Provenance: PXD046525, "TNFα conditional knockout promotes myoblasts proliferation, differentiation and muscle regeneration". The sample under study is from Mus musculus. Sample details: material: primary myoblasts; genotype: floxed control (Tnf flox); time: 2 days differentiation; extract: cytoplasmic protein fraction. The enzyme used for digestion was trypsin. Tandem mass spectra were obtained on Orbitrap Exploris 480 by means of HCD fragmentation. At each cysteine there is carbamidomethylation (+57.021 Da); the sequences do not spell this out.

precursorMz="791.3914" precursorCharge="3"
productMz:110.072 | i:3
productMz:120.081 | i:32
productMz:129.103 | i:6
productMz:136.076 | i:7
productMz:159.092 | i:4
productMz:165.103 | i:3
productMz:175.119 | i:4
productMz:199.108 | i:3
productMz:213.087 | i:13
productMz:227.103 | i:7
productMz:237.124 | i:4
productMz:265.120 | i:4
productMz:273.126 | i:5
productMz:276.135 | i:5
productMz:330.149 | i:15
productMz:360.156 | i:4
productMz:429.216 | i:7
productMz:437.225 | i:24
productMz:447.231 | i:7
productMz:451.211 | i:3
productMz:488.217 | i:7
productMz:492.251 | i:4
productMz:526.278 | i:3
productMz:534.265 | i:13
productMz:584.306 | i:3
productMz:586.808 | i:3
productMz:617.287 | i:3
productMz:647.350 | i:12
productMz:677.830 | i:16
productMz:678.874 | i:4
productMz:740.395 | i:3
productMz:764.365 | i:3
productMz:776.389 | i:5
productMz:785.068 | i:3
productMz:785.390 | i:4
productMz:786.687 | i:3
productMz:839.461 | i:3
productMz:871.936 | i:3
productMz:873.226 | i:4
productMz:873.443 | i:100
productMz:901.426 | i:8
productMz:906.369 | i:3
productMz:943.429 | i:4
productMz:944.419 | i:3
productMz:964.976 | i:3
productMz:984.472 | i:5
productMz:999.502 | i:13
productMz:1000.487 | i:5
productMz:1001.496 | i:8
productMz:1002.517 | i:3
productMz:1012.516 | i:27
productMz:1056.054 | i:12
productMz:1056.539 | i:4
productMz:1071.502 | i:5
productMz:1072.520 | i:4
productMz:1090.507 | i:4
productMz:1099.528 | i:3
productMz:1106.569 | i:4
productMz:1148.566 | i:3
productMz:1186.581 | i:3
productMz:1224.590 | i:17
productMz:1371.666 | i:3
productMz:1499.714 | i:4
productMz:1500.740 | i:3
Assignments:
175.119 → y1+ +R
447.231 → y5+
534.265 → y6+ +S
647.350 → y7+ +L
776.389 → y8+ +E
873.443 → y9+ +P
437.225 → y9++
1001.496 → y10+ +Q
1148.566 → y11+ +F
273.126 → b2+ +[+42.0106]-MV
330.149 → b3+ +G
429.216 → b4+ +V
1012.516 → b10+
1224.590 → b12+ +PD
1371.666 → b13+ +F
1499.714 → b14+ +Q
1099.528 → b22++
984.472 → y10-NH3+
492.251 → y10-H2O++
677.830 → b13-NH3++
1090.507 → b22-H2O++
785.390 → parent-H2O+++
1186.581 → parent++
199.108 → int(PE-CO)
213.087 → int(DP)
227.103 → int(PE)
276.135 → int(FQ)
360.156 → int(PDF)
488.217 → int(PDFQ)
120.081 → immonium F
Peptide: [+42.0106]-MVGVKPVGSDPDFQPELSGAGSR (0.99)
Formula: C102H162N28O35S | Calculated mass: 2371.1478 Da | Error: +1.9 ppm | Intensity explained: 71% | Cleavages seen: 12 of 22 | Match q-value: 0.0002 | Protein match: Thioredoxin-like protein 1 (Txnl1, Q8CDN6) | Neutral mass: 2371.152 Da | Residues the ladder does not order: M1-V2, K5-D10, P11-D12, G19-S22